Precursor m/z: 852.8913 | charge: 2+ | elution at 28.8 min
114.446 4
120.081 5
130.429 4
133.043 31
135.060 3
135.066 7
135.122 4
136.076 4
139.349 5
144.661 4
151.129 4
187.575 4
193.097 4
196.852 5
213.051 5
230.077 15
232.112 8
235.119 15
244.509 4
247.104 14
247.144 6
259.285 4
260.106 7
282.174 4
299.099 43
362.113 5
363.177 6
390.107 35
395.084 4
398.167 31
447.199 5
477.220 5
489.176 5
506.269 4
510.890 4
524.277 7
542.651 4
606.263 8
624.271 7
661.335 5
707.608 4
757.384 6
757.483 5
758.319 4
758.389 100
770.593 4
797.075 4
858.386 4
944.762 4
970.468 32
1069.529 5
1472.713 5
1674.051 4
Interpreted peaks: 758.389 [y6], 390.107 [b3], 970.468 [y8], 133.043 [C(cam) immonium], 230.077 [b2], 235.119 [int PH], 232.112 [int C[+57.0215]V-CO], 606.263 [int PHQNE], 260.106 [int C[+57.0215]V], 524.277 [y4], 247.144 [int VF], 363.177 [int PHQ], 120.081 [F immonium], 447.199 [int PDPH], 213.051 [b2-NH3], 661.335 [y5], 477.220 [y8-NH3++], 1069.529 [y9], 489.176 [b4], 362.113 [a3], 135.122 [y1-H2O], 506.269 [y4-H2O], 282.174 [y2]
Peptide call: DNC[+57.0215]VFVPDPHQNEK[+6.0201]
Posterior probability: 99%
Modified residues: carbamidomethylation on C3 and a heavy SILAC label on K14
Chemical formula: C66[13C]6H107N21O25S
Calculated monoisotopic mass: 1703.7669 Da
Precursor error: +0.7 ppm
Share of listed intensity explained: 61%
Source protein: Calcium-activated chloride channel regulator 1 (Clca1, Q9D7Z6)
Organism: Mus musculus
Precursor neutral mass: 1703.768 Da

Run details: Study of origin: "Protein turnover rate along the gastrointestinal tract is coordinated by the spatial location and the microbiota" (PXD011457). The sample was sourced from Mus musculus. Experimental condition: treatment: germ-free. Cleavage enzyme: trypsin. These are HCD spectra.